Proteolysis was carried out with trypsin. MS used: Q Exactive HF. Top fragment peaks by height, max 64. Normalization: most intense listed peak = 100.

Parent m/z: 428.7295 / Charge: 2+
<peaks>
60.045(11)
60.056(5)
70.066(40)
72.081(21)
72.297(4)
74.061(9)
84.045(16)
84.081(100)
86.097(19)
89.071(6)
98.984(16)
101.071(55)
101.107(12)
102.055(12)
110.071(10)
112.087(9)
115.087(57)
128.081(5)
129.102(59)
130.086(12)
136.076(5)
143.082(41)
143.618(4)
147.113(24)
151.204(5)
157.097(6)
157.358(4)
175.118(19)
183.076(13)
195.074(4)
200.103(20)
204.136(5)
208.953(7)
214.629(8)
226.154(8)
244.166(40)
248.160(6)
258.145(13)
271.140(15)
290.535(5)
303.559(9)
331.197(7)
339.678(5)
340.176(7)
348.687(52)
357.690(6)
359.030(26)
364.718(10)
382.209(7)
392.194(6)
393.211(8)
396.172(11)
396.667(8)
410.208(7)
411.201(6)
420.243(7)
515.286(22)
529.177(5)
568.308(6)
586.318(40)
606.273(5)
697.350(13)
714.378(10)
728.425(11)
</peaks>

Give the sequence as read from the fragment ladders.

From precursor m/z 428.7295 and charge 2+, the neutral mass comes to 855.444 Da.

Take water plus a proton (19.018) as the start and read the y series from the C-terminus:
y1 147.113: +128.095 = K
y2 244.166: +97.053 = P
y3 331.197: +87.031 = S
y5 515.286: +184.089 = a gap that may be P + S (this step gives no order)
y6 586.318: +71.032 = A
y7 714.378: +128.060 = Q
Taking the last y ion from MH+ leaves 142.07 = perhaps A + A

b ladder, read from the N-terminal end, beginning with a proton (1.007):
b2 143.082: +142.075 = perhaps A + A
b3 271.140: +128.058 = Q

The steps fix <142.075>QA<184.089>SPK, where a mass stands for residues that they leave open.

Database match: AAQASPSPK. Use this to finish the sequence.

142.075: AA, 142.074 by calculation
184.089: SP, 184.085 by calculation
Whole peptide: calculated 855.445 Da, measured 855.444.

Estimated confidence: 0.99
Fragment annotation:
| m/z | ion |
|---|---|
| 60.045 | imm S |
| 70.066 | imm P |
| 84.045 | imm Q-NH3 |
| 84.081 | imm K-NH3 |
| 101.071 | imm Q |
| 101.107 | imm K |
| 115.087 | a2 |
| 129.102 | y1-H2O |
| 130.086 | y1-NH3 |
| 143.082 | b2 |
| 147.113 | y1 |
| 200.103 | internal-AQ |
| 214.629 | y4^2+ |
| 226.154 | y2-H2O |
| 244.166 | y2 |
| 258.145 | y5^2+ |
| 271.140 | b3 |
| 331.197 | y3 |
| 348.687 | y7-H2O^2+ |
| 357.690 | y7^2+ |
| 393.211 | y8^2+ |
| 411.201 | b5-H2O |
| 515.286 | y5 |
| 568.308 | y6-H2O |
| 586.318 | y6 |
| 697.350 | y7-NH3 |
| 714.378 | y7 |